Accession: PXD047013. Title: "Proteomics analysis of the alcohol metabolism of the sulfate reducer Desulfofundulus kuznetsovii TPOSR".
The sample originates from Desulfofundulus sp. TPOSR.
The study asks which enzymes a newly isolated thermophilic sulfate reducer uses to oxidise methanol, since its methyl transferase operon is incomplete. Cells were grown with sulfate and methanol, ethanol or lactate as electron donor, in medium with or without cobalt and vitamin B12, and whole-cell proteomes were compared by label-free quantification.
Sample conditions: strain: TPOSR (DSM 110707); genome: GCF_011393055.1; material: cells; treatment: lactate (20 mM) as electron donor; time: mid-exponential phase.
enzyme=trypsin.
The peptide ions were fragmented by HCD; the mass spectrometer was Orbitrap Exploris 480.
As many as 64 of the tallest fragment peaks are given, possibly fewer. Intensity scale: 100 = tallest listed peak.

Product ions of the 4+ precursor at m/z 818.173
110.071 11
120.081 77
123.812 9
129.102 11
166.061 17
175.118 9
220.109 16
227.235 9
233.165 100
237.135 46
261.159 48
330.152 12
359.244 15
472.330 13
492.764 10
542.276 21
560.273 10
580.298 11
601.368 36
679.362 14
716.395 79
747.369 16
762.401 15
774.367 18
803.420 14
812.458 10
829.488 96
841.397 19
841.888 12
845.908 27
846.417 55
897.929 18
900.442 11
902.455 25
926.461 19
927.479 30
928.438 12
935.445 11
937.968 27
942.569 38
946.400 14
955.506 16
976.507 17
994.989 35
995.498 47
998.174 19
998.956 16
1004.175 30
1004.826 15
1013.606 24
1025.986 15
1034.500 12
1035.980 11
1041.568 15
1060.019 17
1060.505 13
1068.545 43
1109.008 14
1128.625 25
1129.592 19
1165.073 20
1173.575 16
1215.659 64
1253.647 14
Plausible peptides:
  LFTSESVTEGHPDKVADQISDAILDEIIAR (prob. 90%)
Chemical formula: C142H229N37O51
Calculated monoisotopic mass: 3268.6463 Da
Intensity explained: 46%
From protein: S-adenosylmethionine synthase (metK, A0A1M6I210)
Measured neutral mass: 3268.663 Da
Peak identities: 110.071 immonium H, 120.081 immonium F, 175.118 y_1, 233.165 a_2, 261.159 b_2, 359.244 y_3, 472.330 y_4, 560.273 b_5-H2O, 601.368 y_5, 716.395 y_6, 812.458 y_7-NH3, 829.488 y_7, 841.397 b_16-NH3++, 942.569 y_8, 1013.606 y_9, 1041.568 y_19++, 1128.625 y_10, 1129.592 y_21-H2O++, 1215.659 y_11, 1253.647 y_23++